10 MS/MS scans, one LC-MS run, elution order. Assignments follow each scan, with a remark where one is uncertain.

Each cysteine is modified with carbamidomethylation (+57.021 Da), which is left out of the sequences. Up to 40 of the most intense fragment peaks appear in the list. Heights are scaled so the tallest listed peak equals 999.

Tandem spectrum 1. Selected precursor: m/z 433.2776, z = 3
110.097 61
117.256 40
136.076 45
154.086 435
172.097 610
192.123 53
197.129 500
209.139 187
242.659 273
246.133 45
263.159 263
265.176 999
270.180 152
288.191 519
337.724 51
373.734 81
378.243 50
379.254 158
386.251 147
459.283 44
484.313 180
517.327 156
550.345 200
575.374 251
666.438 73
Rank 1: unknown

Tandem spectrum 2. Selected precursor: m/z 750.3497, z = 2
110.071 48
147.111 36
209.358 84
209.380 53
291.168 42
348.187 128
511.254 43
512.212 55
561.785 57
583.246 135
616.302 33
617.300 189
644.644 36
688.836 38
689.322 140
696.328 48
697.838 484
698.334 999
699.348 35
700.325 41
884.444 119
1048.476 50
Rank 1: unassigned

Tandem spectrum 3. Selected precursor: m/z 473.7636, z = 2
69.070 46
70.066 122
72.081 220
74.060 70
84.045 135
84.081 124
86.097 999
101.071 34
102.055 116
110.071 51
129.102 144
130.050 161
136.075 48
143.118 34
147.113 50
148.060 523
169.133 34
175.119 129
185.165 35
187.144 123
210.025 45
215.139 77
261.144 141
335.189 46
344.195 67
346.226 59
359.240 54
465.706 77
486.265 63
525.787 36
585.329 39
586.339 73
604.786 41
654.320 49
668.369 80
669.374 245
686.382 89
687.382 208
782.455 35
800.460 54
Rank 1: unknown

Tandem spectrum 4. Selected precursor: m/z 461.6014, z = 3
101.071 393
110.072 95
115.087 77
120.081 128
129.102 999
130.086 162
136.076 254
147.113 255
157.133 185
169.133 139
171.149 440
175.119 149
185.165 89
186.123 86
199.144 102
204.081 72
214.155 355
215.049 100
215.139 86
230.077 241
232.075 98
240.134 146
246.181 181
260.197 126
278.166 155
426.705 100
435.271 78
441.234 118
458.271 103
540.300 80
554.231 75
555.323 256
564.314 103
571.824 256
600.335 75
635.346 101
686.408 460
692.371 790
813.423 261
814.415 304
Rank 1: no peptide assigned

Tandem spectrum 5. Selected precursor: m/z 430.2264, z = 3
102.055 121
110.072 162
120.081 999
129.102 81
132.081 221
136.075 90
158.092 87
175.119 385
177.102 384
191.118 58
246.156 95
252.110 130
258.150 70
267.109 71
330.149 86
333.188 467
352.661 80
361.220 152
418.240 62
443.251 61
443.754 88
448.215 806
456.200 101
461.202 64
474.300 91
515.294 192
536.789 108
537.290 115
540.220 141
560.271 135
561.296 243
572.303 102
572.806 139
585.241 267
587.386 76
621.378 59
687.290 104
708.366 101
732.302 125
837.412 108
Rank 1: no peptide assigned

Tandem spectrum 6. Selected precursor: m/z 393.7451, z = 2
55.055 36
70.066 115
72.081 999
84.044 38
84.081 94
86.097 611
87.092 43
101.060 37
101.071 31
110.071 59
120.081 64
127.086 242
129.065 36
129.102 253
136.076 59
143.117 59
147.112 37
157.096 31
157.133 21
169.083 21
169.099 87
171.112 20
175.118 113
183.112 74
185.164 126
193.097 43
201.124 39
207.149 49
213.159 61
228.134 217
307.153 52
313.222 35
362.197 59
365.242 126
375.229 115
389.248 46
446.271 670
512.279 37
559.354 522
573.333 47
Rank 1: AGVIGLTR (0.75)
Peak assignments: 72.081 is Imm-V, 86.097 is Imm-L/I, 101.071 is a2, 129.065 is b2, 129.102 is int(GV-CO), 143.117 is int(IG-CO), 157.096 is int(GV), 171.112 is int(IG), 175.118 is y1, 185.164 is int(VI-CO), 213.159 is int(VI), 228.134 is b3, 389.248 is y3, 446.271 is y4, 559.354 is y5

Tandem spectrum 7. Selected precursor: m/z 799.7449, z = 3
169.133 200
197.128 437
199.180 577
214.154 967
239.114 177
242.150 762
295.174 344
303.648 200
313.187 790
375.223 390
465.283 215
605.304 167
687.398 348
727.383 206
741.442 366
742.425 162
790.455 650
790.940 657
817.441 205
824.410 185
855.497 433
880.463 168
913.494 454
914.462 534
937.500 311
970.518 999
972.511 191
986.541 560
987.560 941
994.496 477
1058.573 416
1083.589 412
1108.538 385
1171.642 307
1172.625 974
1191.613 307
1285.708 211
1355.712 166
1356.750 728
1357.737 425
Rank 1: not identified

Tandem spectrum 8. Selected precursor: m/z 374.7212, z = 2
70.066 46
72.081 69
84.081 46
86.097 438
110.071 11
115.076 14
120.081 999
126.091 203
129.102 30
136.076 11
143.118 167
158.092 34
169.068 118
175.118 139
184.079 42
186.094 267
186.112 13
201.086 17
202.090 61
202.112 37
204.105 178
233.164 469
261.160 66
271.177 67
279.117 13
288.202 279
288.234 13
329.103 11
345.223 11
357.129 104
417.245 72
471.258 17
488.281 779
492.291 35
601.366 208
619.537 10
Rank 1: no confident match

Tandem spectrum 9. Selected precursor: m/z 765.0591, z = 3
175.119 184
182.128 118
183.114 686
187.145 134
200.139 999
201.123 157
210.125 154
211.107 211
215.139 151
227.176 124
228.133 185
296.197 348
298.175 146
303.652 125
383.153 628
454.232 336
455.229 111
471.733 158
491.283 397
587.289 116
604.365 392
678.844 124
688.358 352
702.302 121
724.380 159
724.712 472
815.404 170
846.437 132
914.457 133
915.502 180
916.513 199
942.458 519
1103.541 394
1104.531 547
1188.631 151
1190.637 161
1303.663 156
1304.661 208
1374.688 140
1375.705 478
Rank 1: no confident match

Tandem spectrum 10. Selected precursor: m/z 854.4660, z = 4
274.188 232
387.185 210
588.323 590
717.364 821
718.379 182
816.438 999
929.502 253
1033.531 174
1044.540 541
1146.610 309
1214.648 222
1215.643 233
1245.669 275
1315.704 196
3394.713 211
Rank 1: unassigned

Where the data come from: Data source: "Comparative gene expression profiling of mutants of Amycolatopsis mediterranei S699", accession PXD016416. The sample was sourced from Amycolatopsis mediterranei S699. Conditions of this sample: material: cells. The digest was prepared with trypsin. The mass spectrometer used for acquisition was Q Exactive.